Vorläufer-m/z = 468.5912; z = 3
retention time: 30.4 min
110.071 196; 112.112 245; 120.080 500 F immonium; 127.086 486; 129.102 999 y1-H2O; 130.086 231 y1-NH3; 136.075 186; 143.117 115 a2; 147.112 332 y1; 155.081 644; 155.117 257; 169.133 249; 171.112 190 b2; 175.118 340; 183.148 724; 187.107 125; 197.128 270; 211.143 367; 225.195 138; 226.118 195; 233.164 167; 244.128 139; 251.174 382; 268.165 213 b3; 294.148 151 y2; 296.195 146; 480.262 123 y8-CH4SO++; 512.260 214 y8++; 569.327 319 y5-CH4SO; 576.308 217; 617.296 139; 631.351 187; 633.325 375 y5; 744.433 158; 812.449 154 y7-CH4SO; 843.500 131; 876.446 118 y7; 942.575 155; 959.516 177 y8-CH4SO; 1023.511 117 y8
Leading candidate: IGPLFDKPEIM[+15.9949]K [0.99]
Mods: oxidation on M11
Molecular formula: C65H106N14O18S
Calculated mass: 1402.7530 Da
Matched intensity: 41%
Cleavages seen: 7 of 11
Protein match: SAGA complex subunit NGG1 (NGG1, P32494)
Position in protein: 657-668
Observed mass: 1402.752 Da
Stretches of unproven order: I1-G2, D6-K7, P8-I10

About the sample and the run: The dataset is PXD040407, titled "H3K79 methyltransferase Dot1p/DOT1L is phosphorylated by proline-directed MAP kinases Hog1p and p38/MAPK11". Species of origin: Saccharomyces cerevisiae. The study maps sites on the H3K79 methyltransferase Dot1p that are phosphorylated by the MAP kinase Hog1p, using in vitro kinase assays with dead-kinase controls (Hog1p-K52R, Hog1p-D144A) to rule out co-purified kinases. This entry holds one run: Dot1p purified from a yeast hog1 slt2 double-knockout strain. Experimental condition: material: purified Dot1p protein (gel band). Digestion: trypsin. Instrument for these spectra: Q Exactive HF.